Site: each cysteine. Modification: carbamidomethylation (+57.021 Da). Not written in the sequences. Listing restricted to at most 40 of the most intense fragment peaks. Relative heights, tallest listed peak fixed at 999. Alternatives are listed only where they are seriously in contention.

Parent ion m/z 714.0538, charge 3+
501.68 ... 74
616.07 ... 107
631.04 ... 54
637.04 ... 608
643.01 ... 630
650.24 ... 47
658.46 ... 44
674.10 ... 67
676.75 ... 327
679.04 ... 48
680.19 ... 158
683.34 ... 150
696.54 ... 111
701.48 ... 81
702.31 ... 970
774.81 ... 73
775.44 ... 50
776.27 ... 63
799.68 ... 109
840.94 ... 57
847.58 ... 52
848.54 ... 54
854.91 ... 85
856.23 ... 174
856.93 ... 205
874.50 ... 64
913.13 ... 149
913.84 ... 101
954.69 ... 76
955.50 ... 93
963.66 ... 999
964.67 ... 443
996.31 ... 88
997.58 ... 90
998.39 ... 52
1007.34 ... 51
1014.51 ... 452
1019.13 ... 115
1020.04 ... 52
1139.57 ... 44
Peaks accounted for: y10++ (616.07), y16+++ (643.01), y17+++ (676.75), y11++ (680.19), b12++ (683.34), y6 (775.44), y13++ (799.68), y14-H2O++ (847.58), y14++ (856.93), y7 (874.50), y15++ (913.13), y16-H2O++ (954.69), y16++ (963.66), b17++ (997.58), y17++ (1014.51)
Best hit: ITTINTHELDKVYHQTVK
Reliability: 99%
Modified residues: none
Chemical formula: C95H154N26O30
Precursor mass error: +3.3 ppm
Share of listed intensity explained: 50%
Protein's organism: Trichococcus patagoniensis
Stretches of unproven order: T6-H7, L9-K11, Y13-V17

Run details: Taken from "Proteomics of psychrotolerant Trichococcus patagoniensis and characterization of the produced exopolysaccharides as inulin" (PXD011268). Sample organism: Trichococcus patagoniensis. Conditions of this sample: strain: DSM 18806T; material: cells; treatment: growth at 30 °C; extract: French press lysate, in-gel tryptic digest; fraction: gel slice a. For digestion, trypsin was used. Spectra were recorded on LTQ Orbitrap using CID fragmentation. Fragment masses are of low resolution, good to about 0.5 m/z.